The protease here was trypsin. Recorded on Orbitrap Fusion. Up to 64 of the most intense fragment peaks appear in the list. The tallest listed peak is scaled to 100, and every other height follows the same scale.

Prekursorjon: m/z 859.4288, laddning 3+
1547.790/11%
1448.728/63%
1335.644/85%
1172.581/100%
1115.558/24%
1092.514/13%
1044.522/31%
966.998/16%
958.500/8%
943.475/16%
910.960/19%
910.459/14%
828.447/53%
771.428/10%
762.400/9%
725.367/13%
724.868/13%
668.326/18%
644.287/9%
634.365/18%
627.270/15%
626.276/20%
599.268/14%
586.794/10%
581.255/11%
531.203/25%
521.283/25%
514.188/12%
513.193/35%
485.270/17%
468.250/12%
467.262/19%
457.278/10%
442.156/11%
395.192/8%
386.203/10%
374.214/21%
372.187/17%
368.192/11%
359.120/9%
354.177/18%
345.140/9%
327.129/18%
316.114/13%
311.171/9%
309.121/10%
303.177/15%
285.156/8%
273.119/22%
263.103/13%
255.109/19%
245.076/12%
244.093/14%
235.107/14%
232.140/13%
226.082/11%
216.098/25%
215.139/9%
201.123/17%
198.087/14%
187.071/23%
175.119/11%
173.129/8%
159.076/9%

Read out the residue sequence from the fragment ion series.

Precursor: m/z 859.4288; charge: 3+; neutral mass: 2575.265 Da.

y series (read from the C-terminus; start 19.018, water plus a proton):
y1 175.119: +156.101 = R
y2 232.140: +57.021 = G
y3 303.177: +71.037 = A
y4 374.214: +71.037 = A
y5 521.283: +147.069 = F
y6 634.365: +113.082 = L/I
y7 771.428: +137.063 = H
y8 828.447: +57.019 = G
y9 943.475: +115.028 = D
y10 1044.522: +101.047 = T
y11 1115.558: +71.036 = A
y12 1172.581: +57.023 = G
y13 1335.644: +163.063 = Y
y14 1448.728: +113.084 = L/I
y15 1547.790: +99.062 = V
Gap from the last y ion to MH+: 1028.48 = a stretch of undetermined residues

b series, reading in from the N-terminus, initial value a proton (1.007):
b ion 187.071: +186.064 = a mass that would fit W, or A + D, or E + G
b ion 316.114: +129.043 = E
b ion 531.203: +215.089 = a mass that would fit N + T, or Q + S
b ion 644.287: +113.084 = L/I

Between the cleavages of b 644.287 and y 1547.790, by the precursor mass: 385.20 = a stretch of undetermined residues

The steps fix <186.064>E<215.089>L<385.20>VLYGATDGHLFAAGR, where a mass stands for residues that they leave open. Leu and Ile weigh the same, so both are written L.

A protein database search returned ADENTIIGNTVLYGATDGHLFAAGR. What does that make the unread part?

Gap 186.064 -> AD (186.064)
Gap 215.089 -> NT (215.091)
Gap 385.20 -> IGNT (385.196)
The peptide's calculated mass is 2575.267 Da.

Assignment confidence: almost certain, 99%
Matched peaks:
175.119	y1
232.140	y2
303.177	y3
374.214	y4
521.283	y5
634.365	y6
771.428	y7
828.447	y8
943.475	y9
1044.522	y10
1115.558	y11
1172.581	y12
586.794	y12++
1335.644	y13
668.326	y13++
1448.728	y14
724.868	y14++
1547.790	y15
910.459	y18++
966.998	y19++
187.071	b2
316.114	b3
531.203	b5
644.287	b6
513.193	b5-H2O
626.276	b6-H2O
159.076	a2
173.129	internal-TV-CO
198.087	internal-NT-H2O
201.123	internal-TV
215.139	internal-TI
216.098	internal-NT
226.082	internal-EN-H2O
244.093	internal-EN
245.076	internal-DE
255.109	internal-GNT-H2O
273.119	internal-GNT
285.156	internal-IGN
327.129	internal-ENT-H2O
345.140	internal-ENT
359.120	internal-DEN
372.187	internal-GNTV
386.203	internal-IGNT
725.367	y14++ M+1
910.960	y18++ M+1